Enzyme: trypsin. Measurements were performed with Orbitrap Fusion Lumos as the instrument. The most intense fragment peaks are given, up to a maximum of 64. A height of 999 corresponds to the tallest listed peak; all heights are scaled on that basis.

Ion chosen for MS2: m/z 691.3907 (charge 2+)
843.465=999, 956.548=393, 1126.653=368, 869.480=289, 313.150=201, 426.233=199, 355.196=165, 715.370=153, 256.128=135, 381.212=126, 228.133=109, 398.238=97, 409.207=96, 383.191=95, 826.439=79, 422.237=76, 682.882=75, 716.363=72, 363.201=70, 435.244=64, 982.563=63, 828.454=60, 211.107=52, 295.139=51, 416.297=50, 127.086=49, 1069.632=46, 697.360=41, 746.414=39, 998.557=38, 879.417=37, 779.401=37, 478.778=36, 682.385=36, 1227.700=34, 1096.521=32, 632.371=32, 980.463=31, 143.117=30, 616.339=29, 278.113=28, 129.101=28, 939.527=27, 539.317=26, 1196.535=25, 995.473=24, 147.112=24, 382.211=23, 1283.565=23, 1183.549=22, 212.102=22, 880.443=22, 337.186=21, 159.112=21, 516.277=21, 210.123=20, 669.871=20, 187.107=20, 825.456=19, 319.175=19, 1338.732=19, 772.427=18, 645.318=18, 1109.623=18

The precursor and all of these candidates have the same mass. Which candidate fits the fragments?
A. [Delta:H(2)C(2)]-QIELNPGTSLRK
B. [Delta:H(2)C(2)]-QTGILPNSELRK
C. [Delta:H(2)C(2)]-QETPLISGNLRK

Candidate B. Tally of matched b and y ions: 3 for A, 15 for B and 3 for C.

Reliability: 90%
Identified fragments: 843.465 -> y7, 956.548 -> y8, 1126.653 -> y10, 313.150 -> b3, 426.233 -> b4, 256.128 -> b2, 228.133 -> a2, 398.238 -> a4, 409.207 -> b4-NH3, 826.439 -> y7-NH3, 422.237 -> y7^2, 682.882 -> parent-NH3^2, 295.139 -> b3-H2O, 416.297 -> y3, 127.086 -> a1, 1069.632 -> y9, 697.360 -> int(PNSELR), 746.414 -> y6, 478.778 -> y8^2, 682.385 -> parent-H2O^2, 1227.700 -> y11, 632.371 -> y5, 129.101 -> y1-H2O, 939.527 -> y8-NH3, 539.317 -> b5, 147.112 -> y1, 212.102 -> int(PN), 825.456 -> y7-H2O, 1109.623 -> y10-NH3